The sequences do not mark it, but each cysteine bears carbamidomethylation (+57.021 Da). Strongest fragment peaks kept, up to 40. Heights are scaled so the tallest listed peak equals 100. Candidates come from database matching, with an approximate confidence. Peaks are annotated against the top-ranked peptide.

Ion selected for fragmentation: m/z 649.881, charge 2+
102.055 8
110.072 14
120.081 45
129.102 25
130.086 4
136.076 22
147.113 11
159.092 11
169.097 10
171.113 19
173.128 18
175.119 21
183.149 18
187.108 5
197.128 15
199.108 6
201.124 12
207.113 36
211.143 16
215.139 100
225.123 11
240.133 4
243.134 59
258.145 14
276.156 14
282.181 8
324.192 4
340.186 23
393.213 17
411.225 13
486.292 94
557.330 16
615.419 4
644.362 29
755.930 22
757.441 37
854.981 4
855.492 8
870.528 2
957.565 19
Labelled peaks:
  147.11 y1
  276.16 y2
  486.29 y4
  557.33 y5
  644.36 y6
  757.44 y7
  870.53 y8
  957.57 y9
  243.13 b2
  129.10 y1-H2O
  130.09 y1-NH3
  258.15 y2-H2O
  225.12 b2-H2O
  324.19 b3-H2O
  411.23 b4-H2O
  102.06 a1
  215.14 a2
  169.10 int. AP
  173.13 int. SL-CO
  183.15 int. PL-CO
  187.11 int. VS
  201.12 int. SL
  211.14 int. PL
  282.18 int. APL
  340.19 int. PLE
Assignment: ELVSLLSAPLEK (99%)
Mods: none; Elemental formula: C59H103N13O19; Calculated monoisotopic mass: 1297.7493 Da; Share of listed intensity explained: 70%; Bonds covered: 9 of 11; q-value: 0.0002; Neutral mass: 1297.747 Da

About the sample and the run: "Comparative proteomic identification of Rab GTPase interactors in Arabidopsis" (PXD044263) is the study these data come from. Sampled organism(s): Arabidopsis thaliana. Liquid-grown seedling roots treated with NAA; DTSSP crosslinking, microsome solubilisation in CHAPS, anti-GFP magnetic bead co-IP; short SDS-PAGE, in-gel trypsin digestion; C18 nanoLC 60 min gradient, Q Exactive HF, top-12 HCD. Experimental condition: strain: Col-0; material: roots; treatment: naphthyl acetic acid; dose: 5 µM; time: 3 days after treatment (17 days growth); medium: 0.3x Murashige and Skoog, 1% sucrose, liquid; extract: anti-GFP co-immunoprecipitation of crosslinked microsomes. Cleavage enzyme: trypsin.